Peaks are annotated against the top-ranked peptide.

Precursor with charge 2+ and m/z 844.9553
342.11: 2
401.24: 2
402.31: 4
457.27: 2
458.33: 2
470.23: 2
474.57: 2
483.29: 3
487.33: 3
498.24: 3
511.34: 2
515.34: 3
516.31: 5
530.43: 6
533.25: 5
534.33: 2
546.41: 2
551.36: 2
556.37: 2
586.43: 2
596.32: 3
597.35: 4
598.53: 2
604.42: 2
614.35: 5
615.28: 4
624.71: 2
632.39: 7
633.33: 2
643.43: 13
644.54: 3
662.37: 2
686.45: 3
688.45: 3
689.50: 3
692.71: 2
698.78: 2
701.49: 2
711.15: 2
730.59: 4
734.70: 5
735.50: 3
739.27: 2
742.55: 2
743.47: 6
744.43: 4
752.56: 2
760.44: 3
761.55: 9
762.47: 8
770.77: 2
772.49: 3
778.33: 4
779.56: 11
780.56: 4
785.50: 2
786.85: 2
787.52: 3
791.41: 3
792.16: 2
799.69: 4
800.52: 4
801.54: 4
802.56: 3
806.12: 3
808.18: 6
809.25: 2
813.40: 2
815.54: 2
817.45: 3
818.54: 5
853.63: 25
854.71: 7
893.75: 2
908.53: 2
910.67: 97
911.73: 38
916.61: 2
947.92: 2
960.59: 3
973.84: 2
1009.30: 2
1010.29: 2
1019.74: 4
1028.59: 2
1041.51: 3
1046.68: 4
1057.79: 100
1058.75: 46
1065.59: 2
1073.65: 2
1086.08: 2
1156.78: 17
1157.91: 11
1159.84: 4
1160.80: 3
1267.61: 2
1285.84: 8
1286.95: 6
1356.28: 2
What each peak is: 530.43 y4 | 643.43 y5 | 853.63 y7 | 910.67 y8 | 1057.79 y9 | 1156.78 y10 | 1285.84 y11 | 533.25 b5 | 632.39 b6 | 1046.68 b10 | 515.34 b5-H2O | 516.31 b5-NH3 | 614.35 b6-H2O | 761.55 b7-H2O | 1028.59 b10-H2O | 779.56 y14++ or b7 | 534.33 b5 13C | 633.33 b6 13C | 644.54 y5 13C | 854.71 y7 13C | 911.73 y8 13C | 1058.75 y9 13C | 1157.91 y10 13C | 1286.95 y11 13C
Possible sequences: {"MGSQEVFGPILEIIR": "almost certain, 99%"}
Modifications: none
Theoretical neutral mass: 1687.8967 Da
Error: -0.4 ppm
Matched intensity: 66%
Backbone bonds with an ion: 7 of 14
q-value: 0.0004
Protein match: methylmalonate-semialdehyde dehydrogenase (CoA acylating) (mmsA, Q601P8)
Organism: Mesomycoplasma hyopneumoniae

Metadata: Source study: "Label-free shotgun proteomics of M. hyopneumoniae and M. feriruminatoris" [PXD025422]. Species listed for the study: Mesomycoplasma hyopneumoniae 232 and Mycoplasma feriruminatoris. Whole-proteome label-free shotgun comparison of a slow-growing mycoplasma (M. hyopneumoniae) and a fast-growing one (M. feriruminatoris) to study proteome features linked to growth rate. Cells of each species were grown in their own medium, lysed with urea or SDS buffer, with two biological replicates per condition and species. The sample: strain: 232; material: cells; medium: Hayflick medium without glucose with 0.5% sodium pyruvate; time: 48 h growth. The protein sample was treated with trypsin for digestion. Run on LTQ Orbitrap Velos, fragmented with CID. Expect fragment mass errors of up to 0.5 m/z.